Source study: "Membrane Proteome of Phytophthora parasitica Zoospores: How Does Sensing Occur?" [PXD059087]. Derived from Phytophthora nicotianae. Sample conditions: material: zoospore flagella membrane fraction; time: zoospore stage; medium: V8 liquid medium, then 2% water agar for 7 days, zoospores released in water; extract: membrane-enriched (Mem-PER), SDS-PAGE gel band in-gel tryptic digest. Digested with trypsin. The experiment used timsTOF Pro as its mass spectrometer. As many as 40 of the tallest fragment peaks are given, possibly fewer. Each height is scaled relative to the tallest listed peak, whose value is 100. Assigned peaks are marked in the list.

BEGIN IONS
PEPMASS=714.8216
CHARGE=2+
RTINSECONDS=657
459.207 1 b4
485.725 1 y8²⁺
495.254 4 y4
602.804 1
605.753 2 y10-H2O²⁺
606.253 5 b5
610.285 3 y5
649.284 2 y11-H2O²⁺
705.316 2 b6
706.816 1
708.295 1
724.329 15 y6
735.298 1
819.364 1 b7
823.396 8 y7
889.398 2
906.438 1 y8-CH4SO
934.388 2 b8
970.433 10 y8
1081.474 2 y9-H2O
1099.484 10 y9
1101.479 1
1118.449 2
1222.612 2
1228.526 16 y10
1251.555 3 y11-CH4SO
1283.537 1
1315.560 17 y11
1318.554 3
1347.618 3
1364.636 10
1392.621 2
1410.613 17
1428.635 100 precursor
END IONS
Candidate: LSEEM(+15.99)VNDGYQK [high]
Mods: oxidation on M5
Molecular formula: C59H93N15O24S
Monoisotopic mass: 1427.6239 Da
Explained intensity: 81%
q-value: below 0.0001
Neutral mass: 1427.629 Da